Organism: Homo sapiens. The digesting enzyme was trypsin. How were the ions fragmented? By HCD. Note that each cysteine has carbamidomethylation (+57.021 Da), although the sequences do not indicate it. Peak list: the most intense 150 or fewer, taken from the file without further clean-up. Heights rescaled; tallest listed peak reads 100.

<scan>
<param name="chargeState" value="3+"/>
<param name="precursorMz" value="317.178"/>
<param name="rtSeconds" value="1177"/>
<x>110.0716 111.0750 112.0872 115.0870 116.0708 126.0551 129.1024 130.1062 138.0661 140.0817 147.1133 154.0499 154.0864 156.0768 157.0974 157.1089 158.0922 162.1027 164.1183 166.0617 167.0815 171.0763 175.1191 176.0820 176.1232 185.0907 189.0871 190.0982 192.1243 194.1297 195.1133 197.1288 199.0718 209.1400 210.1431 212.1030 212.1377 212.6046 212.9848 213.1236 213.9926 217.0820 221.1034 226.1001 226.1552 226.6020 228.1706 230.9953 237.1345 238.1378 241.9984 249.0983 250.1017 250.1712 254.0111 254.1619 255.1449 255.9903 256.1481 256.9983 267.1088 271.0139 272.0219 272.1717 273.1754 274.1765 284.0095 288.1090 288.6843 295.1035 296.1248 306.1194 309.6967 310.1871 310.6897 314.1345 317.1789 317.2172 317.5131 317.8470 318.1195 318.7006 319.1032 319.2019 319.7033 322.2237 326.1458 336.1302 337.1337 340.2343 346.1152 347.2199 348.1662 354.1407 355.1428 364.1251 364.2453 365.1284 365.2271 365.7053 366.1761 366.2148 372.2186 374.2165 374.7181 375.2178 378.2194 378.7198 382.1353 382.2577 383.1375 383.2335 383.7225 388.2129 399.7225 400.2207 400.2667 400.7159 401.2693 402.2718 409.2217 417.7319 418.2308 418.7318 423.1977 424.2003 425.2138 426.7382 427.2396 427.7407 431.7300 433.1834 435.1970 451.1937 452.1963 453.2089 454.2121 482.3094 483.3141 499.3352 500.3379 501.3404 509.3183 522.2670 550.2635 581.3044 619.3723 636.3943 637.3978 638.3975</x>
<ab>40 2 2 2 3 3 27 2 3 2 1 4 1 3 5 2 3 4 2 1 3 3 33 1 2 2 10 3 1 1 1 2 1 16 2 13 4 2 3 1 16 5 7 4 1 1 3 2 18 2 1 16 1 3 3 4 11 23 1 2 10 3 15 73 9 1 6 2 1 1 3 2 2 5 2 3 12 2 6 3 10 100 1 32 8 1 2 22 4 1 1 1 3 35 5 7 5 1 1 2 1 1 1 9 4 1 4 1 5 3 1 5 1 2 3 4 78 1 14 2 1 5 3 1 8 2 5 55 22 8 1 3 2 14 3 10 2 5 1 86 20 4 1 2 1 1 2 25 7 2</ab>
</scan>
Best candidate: PSEHVKPR
P(correct): 99%
Alternatives: none
Modified residues: none; Monoisotopic mass: 948.5141 Da; Explained intensity: 67%; Bond coverage: 7 of 7; From protein: Interleukin-4 receptor subunit alpha (IL4R, P24394); Protein positions: 117-124; Measured neutral mass: 948.512 Da
Peak assignments: 110.0716 [H immonium]; 111.0750 [H immonium isotope]; 112.0872 [R-NH3 immonium]; 157.0974 [a2]; 157.1089 [y1-H2O]; 158.0922 [y1-NH3]; 167.0815 [b2-H2O]; 175.1191 [y1]; 176.1232 [y1 isotope]; 185.0907 [b2]; 189.0871 [internal SE-CO]; 192.1243 [y3-NH3++]; 199.0718 [internal SE-H2O]; 209.1400 [internal HV-CO]; 210.1431 [internal HV-CO isotope]; 217.0820 [internal SE]; 226.1001 [b4++]; 226.1552 [internal KP]; 226.6020 [b4++ isotope]; 228.1706 [internal VK]; 237.1345 [internal HV]; 238.1378 [internal HV isotope]; 249.0983 [internal EH-H2O]; 250.1017 [internal EH-H2O isotope]; 250.1712 [y4++]; 254.1619 [y2-H2O]; 255.1449 [y2-NH3]; 256.1481 [y2-NH3 isotope]; 267.1088 [internal EH]; 272.1717 [y2]; 273.1754 [y2 isotope]; 274.1765 [y2 2nd isotope]; 296.1248 [b3-H2O]; 310.1871 [y5-NH3++]; 310.6897 [y5-NH3++ isotope]; 314.1345 [b3]; 317.1789 [precursor+++]; 317.5131 [precursor+++ isotope]; 317.8470 [precursor+++ 2nd isotope]; 336.1302 [internal SEH-H2O]; 337.1337 [internal SEH-H2O isotope]; 348.1662 [internal EHV-H2O]; 354.1407 [internal SEH]; 355.1428 [internal SEH isotope]; 365.2271 [internal HVK]; 366.1761 [internal EHV]; 374.2165 [y6-H2O++]; 374.7181 [y6-H2O++ isotope]; 375.2178 [y6-H2O++ 2nd isotope]; 382.2577 [y3-H2O]; 388.2129 [b7++]; 400.2667 [y3]; 401.2693 [y3 isotope]; 402.2718 [y3 2nd isotope]; 417.7319 [y7-H2O++]; 418.2308 [y7-H2O++ isotope]; 418.7318 [y7-H2O++ 2nd isotope]; 423.1977 [a4]; 424.2003 [a4 isotope]; 426.7382 [y7++]; 427.2396 [y7++ isotope]; 427.7407 [y7++ 2nd isotope]; 433.1834 [b4-H2O]; 451.1937 [b4]; 452.1963 [b4 isotope]; 453.2089 [internal SEHV]; 454.2121 [internal SEHV isotope]; 482.3094 [y4-NH3]; 483.3141 [y4-NH3 isotope]; 499.3352 [y4]; 500.3379 [y4 isotope]; 501.3404 [y4 2nd isotope]; 522.2670 [a5]; 550.2635 [b5]; 619.3723 [y5-NH3]; 636.3943 [y5]; 637.3978 [y5 isotope]; 638.3975 [y5 2nd isotope]